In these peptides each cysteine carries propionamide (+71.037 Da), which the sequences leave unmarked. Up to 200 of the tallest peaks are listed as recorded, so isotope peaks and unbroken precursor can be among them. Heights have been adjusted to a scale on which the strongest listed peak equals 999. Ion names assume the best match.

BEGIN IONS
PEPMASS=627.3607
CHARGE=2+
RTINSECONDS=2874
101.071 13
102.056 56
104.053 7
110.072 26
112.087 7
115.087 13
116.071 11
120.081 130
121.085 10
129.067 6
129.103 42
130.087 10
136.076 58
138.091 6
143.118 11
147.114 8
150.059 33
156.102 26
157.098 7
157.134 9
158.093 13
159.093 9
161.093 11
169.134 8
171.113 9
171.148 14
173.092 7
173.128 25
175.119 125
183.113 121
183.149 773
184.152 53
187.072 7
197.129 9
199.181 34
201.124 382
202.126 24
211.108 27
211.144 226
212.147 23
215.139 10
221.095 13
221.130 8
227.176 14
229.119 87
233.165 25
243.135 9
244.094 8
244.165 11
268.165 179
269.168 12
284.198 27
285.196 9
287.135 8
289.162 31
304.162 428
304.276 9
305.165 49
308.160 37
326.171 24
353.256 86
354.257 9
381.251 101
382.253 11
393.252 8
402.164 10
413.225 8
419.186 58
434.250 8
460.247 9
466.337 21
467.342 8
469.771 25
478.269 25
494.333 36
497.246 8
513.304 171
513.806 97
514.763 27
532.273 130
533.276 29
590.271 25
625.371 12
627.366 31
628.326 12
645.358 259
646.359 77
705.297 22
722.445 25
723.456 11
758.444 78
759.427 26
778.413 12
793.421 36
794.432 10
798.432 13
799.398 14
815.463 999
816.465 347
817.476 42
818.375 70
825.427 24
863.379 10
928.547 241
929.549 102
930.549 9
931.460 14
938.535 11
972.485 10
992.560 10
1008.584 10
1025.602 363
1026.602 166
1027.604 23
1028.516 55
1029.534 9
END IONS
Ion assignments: 102.056 a(1) | 112.087 immonium R-NH3 | 143.118 internal IG-CO | 158.093 y(1)-NH3 | 169.134 internal VP-CO | 171.113 internal IG | 175.119 y(1) | 183.149 internal PI-CO | 184.152 internal PI-CO iso1 | 197.129 internal VP | 199.181 internal LL-CO | 201.124 a(2) | 202.126 a(2) iso1 | 211.108 b(2)-H2O | 211.144 internal PI | 212.147 internal PI iso1 | 227.176 internal LL | 229.119 b(2) | 268.165 internal PIG | 269.168 internal PIG iso1 | 284.198 internal IGL | 287.135 y(2)-NH3 | 304.162 y(2) | 305.165 y(2) iso1 | 308.160 b(3)-H2O | 326.171 b(3) | 381.251 internal PIGL | 382.253 internal PIGL iso1 | 402.164 y(3)-NH3 | 419.186 y(3) | 478.269 b(5)-H2O | 494.333 internal PIGLL | 513.304 y(9)²⁺ | 513.806 y(9)²⁺ iso1 | 532.273 y(4) | 533.276 y(4) iso1 | 645.358 y(5) | 646.359 y(5) iso1 | 722.445 b(7) | 758.444 y(6) | 798.432 y(7)-NH3 | 815.463 y(7) | 816.465 y(7) iso1 | 817.476 y(7) iso2 | 928.547 y(8) | 929.549 y(8) iso1 | 930.549 y(8) iso2 | 1025.602 y(9) | 1026.602 y(9) iso1 | 1027.604 y(9) iso2
Sequences that fit:
- EVPIGLLLDER, probability 99%
Chemical formula: C56H96N14O18 | Theoretical neutral mass: 1252.7027 Da | Precursor error: +3.3 ppm | Intensity explained: 81% | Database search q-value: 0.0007

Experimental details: The proteins underwent trypsin digestion. Instrument of acquisition: Q Exactive.